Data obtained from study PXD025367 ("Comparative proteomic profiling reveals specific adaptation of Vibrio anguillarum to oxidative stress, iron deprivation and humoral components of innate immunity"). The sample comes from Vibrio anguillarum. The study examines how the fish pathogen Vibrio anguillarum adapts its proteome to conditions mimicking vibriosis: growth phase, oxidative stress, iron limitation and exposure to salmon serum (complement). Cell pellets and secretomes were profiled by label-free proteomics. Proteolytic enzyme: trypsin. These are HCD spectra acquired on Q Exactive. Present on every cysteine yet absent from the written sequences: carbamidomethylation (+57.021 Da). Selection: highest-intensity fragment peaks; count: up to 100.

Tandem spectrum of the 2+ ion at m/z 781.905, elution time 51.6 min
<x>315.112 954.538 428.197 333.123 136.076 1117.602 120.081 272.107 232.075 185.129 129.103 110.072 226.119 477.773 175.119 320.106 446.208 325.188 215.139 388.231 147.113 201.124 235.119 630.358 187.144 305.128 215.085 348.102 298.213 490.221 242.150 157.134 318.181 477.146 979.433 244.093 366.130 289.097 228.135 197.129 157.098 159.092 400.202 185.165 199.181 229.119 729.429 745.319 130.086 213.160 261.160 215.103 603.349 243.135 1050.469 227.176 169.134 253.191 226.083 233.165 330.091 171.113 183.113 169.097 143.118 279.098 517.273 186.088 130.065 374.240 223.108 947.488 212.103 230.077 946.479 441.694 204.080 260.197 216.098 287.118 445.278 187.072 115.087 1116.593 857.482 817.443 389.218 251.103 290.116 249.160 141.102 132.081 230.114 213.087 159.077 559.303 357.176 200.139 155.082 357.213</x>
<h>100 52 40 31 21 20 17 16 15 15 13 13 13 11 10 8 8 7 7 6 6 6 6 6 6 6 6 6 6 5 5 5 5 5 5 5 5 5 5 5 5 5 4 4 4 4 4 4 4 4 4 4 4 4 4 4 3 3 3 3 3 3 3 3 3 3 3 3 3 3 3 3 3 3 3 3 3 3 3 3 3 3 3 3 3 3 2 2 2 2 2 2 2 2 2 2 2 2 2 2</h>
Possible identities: {"[Carbamyl]-GMTLYPQVLENVR": 0.85, "other": 0.15}
Intensity explained: 57% | Cleavages seen: 10 of 12 | Organism: Vibrio anguillarum | Order not fixed by the main ion series: G1-M2, N11-V12
Peak identities:
* 175.119 = y1 +R
* 388.231 = y3 +NV
* 517.273 = y4 +E
* 630.358 = y5 +L
* 729.429 = y6 +V
* 857.482 = y7 +Q
* 954.538 = y8 +P
* 477.773 = y8++
* 1117.602 = y9 +Y
* 559.303 = y9++
* 232.075 = b2 +[Carbamyl]-GM
* 333.123 = b3 +T
* 446.208 = b4 +L
* 315.112 = b3-H2O
* 428.197 = b4-H2O
* 204.080 = a2
* 305.128 = a3
* 185.165 = internal-VL-CO
* 187.144 = internal-TL-CO
* 197.129 = internal-TL-H2O
* 200.139 = internal-QV-CO
* 213.160 = internal-VL
* 215.139 = internal-TL
* 216.098 = internal-EN-CO
* 226.083 = internal-EN-H2O
* 226.119 = internal-PQ
* 228.135 = internal-QV
* 243.135 = internal-LE
* 244.093 = internal-EN
* 325.188 = internal-PQV
* 357.176 = internal-LEN
* 136.076 = imm Y